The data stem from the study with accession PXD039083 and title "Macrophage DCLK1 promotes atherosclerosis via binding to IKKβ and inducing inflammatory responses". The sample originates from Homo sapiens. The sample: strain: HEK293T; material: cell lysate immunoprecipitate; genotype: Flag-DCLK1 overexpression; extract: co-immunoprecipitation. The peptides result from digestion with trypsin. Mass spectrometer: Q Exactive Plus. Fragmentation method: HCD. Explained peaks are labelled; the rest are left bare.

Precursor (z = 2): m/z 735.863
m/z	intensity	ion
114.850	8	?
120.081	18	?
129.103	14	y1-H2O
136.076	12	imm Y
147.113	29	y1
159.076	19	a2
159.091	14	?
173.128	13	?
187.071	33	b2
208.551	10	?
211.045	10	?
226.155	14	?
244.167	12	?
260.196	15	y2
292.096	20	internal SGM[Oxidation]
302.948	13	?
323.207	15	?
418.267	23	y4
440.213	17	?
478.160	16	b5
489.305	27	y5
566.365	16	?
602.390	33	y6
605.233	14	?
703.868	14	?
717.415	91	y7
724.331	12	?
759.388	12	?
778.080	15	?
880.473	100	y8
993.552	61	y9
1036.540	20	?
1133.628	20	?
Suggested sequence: DASGM[Oxidation]LYN[Deamidated]LASAIK, 0.99
Modified residues: oxidation on M5 and deamidation on N8; Monoisotopic mass: 1469.7072 Da; Bonds covered: 9 of 13; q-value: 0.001; Precursor neutral mass: 1469.711 Da; Stretches of unproven order: D1-A2, S3-M5, S11-A12